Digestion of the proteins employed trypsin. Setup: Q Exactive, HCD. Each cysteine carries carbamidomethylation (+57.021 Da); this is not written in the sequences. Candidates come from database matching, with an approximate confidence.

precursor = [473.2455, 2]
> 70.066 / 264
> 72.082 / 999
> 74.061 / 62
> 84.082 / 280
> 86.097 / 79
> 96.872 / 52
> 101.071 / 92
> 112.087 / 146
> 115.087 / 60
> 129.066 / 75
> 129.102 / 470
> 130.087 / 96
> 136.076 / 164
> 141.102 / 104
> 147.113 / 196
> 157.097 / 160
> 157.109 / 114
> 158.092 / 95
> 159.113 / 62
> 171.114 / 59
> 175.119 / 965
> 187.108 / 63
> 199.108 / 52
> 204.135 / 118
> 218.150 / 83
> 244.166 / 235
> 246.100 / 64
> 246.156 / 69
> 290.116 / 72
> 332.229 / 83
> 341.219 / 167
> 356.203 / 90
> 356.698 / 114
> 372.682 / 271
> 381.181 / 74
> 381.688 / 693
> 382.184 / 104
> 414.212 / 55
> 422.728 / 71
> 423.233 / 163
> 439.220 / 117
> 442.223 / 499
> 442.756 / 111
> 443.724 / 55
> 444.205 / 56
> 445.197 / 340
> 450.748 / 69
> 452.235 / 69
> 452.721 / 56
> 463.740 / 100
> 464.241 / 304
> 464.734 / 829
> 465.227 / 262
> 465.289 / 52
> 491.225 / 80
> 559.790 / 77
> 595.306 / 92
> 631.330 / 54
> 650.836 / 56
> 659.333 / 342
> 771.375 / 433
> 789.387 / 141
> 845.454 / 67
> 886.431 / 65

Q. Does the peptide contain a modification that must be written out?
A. Nope.

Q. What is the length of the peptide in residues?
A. 9 residues in total.

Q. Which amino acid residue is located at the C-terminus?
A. Arginine [R].

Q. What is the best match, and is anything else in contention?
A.
#1 RAQVGSGDR [highly likely]

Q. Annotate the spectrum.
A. {"V immonium": 72.082, "y1": 175.119, "p-17(2+)": 464.734, "b8": 771.375, "p-18(2+)": 464.241, "R-17 immonium": 112.087, "y8": 789.387, "y1-18": 157.109, "y1-17": 158.092, "Q immonium": 101.071, "b3": 356.203, "y5": 491.225}

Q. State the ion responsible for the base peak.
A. At m/z 72.082 the ion is V immonium, which denotes the immonium ion of valine.

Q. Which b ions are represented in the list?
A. b3 and b8.

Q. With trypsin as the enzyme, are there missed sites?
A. 1, after R1.

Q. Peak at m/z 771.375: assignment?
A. Peak m/z 771.375 -> b8: the first 8 residues (RAQVGSGD), charge 1+.